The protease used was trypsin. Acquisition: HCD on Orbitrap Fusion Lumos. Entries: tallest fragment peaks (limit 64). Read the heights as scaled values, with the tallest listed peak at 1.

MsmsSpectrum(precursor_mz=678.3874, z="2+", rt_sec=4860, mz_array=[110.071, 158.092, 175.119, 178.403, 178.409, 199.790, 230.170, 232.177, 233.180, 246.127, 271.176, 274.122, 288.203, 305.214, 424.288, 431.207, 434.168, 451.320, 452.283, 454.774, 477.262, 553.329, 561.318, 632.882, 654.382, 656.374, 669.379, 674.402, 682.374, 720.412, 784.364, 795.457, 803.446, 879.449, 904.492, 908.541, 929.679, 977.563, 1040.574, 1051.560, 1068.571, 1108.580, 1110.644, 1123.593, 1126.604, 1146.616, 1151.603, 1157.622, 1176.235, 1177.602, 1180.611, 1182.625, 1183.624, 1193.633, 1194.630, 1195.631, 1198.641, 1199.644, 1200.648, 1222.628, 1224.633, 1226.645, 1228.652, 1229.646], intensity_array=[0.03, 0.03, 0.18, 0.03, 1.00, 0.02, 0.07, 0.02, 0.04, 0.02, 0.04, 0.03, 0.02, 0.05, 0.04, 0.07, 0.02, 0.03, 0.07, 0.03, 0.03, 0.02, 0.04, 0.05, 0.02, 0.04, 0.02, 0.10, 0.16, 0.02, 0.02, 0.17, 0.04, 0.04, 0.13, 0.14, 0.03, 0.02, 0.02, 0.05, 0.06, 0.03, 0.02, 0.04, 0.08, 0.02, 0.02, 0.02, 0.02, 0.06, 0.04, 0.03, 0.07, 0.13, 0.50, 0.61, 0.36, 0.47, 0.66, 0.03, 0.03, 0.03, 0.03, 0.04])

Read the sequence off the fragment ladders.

The precursor has m/z 678.3874 and charge 2+, which gives a neutral mass of 1354.760 Da.

The y ions, taken from the C-terminus, build up from water plus a proton (19.018):
y1 175.119: +156.101 = R
y2 288.203: +113.084 = L/I
y4 561.318: +273.115 = possibly C(+57.02) + L/I, or S + W (order not shown)
y5 674.402: +113.084 = L/I
y6 803.446: +129.044 = E
y7 904.492: +101.046 = T
MH+ minus the last y ion: 451.28 = F with the terminal +304.21

From a start of one proton (1.007), the b ions read from the N-terminal end:
b1 452.283: +451.276 = F with the terminal +304.21
b2 553.329: +101.046 = T
b3 682.374: +129.045 = E
b4 795.457: +113.083 = L/I
b5 908.541: +113.084 = L/I
b6 1068.571: +160.030 = C(+57.02)
MH+ less water exceeds the last b ion by 269.19, corresponding to possibly L/I + R (order not shown)

Matched to (tmtpro)-FTEILC(cam)LR, 1354.760 Da calc. The mass differences alone cannot distinguish L from I.

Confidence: very strong
Peak annotations: 158.09 [y1-NH3], 175.12 [y1], 271.18 [y2-NH3], 288.20 [y2], 305.21 [intact tag], 424.29 [a1], 431.21 [y3-NH3], 452.28 [b1], 553.33 [b2], 561.32 [y4], 654.38 [a3], 669.38 [prec-H2O 2+], 674.40 [y5], 682.37 [b3], 795.46 [b4], 803.45 [y6], 904.49 [y7], 908.54 [b5], 1040.57 [a6], 1068.57 [b6]